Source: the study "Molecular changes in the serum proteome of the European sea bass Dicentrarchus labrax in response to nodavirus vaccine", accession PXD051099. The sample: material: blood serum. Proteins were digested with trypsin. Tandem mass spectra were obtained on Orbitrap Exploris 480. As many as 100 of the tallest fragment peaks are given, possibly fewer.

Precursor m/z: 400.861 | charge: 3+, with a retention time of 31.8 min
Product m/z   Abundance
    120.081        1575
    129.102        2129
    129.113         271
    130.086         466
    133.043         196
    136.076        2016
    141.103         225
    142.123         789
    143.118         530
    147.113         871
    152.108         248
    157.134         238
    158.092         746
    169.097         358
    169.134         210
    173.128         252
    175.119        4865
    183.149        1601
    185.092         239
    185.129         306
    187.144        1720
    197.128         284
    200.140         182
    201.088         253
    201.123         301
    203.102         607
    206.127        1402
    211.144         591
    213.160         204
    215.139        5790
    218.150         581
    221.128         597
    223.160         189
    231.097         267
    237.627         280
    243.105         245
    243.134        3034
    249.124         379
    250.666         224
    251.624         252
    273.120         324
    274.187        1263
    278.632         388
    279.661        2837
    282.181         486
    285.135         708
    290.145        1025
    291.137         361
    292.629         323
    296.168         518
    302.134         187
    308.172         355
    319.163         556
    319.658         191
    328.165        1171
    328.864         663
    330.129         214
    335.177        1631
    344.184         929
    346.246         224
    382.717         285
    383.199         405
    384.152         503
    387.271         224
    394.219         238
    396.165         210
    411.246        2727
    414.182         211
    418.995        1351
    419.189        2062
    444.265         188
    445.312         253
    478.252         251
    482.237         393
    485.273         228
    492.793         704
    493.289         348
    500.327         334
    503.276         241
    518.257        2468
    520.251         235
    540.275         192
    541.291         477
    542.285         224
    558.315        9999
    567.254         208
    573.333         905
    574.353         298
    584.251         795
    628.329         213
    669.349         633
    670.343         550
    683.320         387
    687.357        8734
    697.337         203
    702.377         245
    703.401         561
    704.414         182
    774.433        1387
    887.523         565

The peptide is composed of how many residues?
A total of 10 residues.

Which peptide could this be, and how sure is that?
GLHM[Oxidation]EVVEDR, very high

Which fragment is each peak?
129.113 → immonium R
143.118 → a2
158.092 → y1-NH3
175.119 → y1
273.120 → y2-NH3
290.145 → y2
292.629 → b5^2
308.172 → b3
419.189 → y3
518.257 → y4
520.251 → b5-CH4SO
584.251 → b5
683.320 → b6
Likely also present: ITPLAEEVKAK, 3+, precursor 400.24. Ions: y1 147.113, b2 215.139, y2 218.150, y3 346.246, y4 445.312, y5 574.353, y6 703.401, y7 774.433, y8 887.523